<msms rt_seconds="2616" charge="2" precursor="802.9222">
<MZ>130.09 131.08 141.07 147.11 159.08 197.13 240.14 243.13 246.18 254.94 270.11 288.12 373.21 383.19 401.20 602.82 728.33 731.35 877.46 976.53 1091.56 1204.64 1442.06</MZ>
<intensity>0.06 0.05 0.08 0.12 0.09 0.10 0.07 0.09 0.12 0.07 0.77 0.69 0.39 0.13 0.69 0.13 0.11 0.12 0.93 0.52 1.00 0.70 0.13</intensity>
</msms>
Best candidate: ASEIIDVSSKAEEVK (confident, 99%)
PTMs: none
Mass error: -0.4 ppm
Bonds covered: 8 of 14
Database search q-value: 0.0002
Protein: Titin (Ttn, A2ASS6)
Protein positions: 9912-9926
Precursor neutral mass: 1603.830 Da
Peak identities:
147.11	y1 +K
246.18	y2 +V
877.46	y8
976.53	y9 +V
1091.56	y10 +D
1204.64	y11 +I
602.82	y11 2+
159.08	b2 +AS
288.12	b3 +E
401.20	b4 +I
130.09	y1-NH3
141.07	b2-H2O
270.11	b3-H2O
383.19	b4-H2O
131.08	a2
373.21	a4
243.13	EI internal

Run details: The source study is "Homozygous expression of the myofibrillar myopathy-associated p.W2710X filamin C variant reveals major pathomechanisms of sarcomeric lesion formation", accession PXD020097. Species sampled: Mus musculus. The sample: material: soleus muscle fiber sarcoplasm, laser-microdissected; extract: tryptic digest. Digestion was done with trypsin. Instrument: Q Exactive.